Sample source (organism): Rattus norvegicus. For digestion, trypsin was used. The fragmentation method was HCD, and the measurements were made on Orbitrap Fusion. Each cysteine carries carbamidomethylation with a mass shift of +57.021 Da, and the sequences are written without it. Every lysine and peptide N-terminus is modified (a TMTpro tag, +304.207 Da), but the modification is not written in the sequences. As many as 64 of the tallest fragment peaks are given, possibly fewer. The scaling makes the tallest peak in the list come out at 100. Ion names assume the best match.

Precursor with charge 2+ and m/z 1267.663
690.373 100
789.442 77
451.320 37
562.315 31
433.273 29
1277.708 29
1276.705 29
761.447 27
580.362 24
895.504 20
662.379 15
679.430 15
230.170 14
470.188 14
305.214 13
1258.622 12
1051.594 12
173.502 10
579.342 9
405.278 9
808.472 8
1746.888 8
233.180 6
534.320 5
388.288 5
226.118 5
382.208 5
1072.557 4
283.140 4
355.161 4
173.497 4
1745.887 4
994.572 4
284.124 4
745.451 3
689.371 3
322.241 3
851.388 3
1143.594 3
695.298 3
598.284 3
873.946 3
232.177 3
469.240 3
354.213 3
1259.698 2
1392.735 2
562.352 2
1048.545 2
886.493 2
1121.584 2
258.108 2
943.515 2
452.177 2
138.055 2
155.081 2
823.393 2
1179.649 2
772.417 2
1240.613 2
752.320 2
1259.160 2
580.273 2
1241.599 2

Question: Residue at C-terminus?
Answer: Lysine (K)

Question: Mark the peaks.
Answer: {"y1": 451.32, "y2": 580.36, "y3": 679.43, "y4": 808.47, "y5": 895.50, "y6": 994.57, "y7": 1051.59, "y8": 1179.65, "y9": 1276.71, "y14": 1745.89, "b1": 433.27, "b2": 562.32, "b3": 690.37, "b4": 789.44, "b5": 886.49, "b6": 943.52, "b7": 1072.56, "b8": 1143.59, "b9": 1258.62, "y2-H2O": 562.35, "b4-NH3": 772.42, "b9-H2O": 1240.61, "b9-NH3": 1241.60, "a1": 405.28, "a2": 534.32, "a3": 662.38, "a4": 761.45, "precursor-NH3^2": 1259.16, "int. PG": 155.08, "int. PQ": 226.12, "int. EQ": 258.11, "int. PQG": 283.14, "int. PGE": 284.12, "int. PGEA": 355.16, "int. QVPG": 382.21, "int. PQGVS": 469.24, "int. PGEAD": 470.19, "int. PQGVSE": 598.28, "cleaved tag": 305.21, "y9 iso1": 1277.71}

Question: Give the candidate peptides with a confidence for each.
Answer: QEQVPGEADPQGVSEVEK
Posterior probability: 0.99
Runners-up: n/a

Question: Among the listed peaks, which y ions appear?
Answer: y1, y2, y3, y4, y5, y6, y7, y8, y9 and y14.